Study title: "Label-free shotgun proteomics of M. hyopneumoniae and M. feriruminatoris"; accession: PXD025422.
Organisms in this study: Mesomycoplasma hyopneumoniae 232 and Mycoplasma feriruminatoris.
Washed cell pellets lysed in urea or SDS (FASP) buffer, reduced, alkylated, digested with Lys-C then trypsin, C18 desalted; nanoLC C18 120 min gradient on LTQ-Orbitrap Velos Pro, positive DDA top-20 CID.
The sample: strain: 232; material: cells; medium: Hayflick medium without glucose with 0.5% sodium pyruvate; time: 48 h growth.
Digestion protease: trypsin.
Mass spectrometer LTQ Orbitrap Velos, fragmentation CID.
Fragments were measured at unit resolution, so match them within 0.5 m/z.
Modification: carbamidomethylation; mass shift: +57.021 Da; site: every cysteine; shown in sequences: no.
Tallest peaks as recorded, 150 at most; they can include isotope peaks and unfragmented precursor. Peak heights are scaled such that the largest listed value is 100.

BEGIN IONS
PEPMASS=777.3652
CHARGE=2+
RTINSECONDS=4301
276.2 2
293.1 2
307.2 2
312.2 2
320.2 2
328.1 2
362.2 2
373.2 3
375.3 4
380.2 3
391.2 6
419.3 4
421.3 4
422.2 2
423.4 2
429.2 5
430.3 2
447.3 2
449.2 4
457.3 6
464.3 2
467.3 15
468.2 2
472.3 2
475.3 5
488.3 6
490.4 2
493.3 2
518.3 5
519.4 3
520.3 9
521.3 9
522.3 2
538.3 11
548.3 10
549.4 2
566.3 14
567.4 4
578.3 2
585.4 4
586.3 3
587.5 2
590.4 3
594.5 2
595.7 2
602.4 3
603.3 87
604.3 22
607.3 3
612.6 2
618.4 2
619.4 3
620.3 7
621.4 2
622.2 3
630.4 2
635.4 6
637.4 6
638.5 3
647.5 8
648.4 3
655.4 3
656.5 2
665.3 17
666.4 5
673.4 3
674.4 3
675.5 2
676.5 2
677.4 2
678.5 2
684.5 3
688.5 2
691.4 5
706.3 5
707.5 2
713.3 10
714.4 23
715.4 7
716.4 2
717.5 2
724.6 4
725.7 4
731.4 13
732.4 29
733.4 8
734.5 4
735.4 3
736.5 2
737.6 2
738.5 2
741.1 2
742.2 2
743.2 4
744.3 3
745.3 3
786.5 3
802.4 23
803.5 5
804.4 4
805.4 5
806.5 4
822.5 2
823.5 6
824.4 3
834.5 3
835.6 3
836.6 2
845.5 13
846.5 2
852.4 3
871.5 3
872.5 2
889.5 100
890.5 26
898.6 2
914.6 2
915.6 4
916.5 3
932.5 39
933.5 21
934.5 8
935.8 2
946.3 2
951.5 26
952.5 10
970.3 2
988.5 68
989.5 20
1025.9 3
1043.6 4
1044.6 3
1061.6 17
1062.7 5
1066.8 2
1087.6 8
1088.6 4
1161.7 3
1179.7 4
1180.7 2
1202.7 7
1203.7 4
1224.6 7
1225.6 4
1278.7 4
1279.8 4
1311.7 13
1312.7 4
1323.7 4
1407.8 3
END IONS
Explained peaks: y2 276.2 | y3-H2O 373.2 | y3 391.2 | b4-H2O 449.2 | b4 467.3 | b4 13C 468.2 | a5 538.3 | b5-H2O 548.3 | b5-H2O 13C 549.4 | b5 566.3 | b5 13C 567.4 | y5-H2O 585.4 | y5 603.3 | y5 13C 604.3 | a6 637.4 | b6-H2O 647.5 | b6-H2O 13C 648.4 | b6 665.3 | b6 13C 666.4 | y6-NH3 714.4 | y6-NH3 13C 715.4 | y6 731.4 | y7 802.4 | y7 13C 803.5 | b8 823.5 | b8 13C 824.4 | y8-H2O 871.5 | y8-H2O 13C 872.5 | y8 889.5 | y8 13C 890.5 | b9 951.5 | b9 13C 952.5 | y9 988.5 | y9 13C 989.5 | y10 1087.6 | y10 13C 1088.6 | y11 1202.7 | y11 13C 1203.7 | b12 1278.7 | b12 13C 1279.8
First choice: FGFDVVSAQPDDEK (high, 90%)
PTMs: none | Calculated mass: 1552.7046 Da | Precursor error: +7.3 ppm | Cleavages seen: 9 of 13 | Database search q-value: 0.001 | Protein's organism: Mesomycoplasma hyopneumoniae | Observed mass: 1552.716 Da | Residues the ladder does not order: F1-F3, P10-D11, E13-K14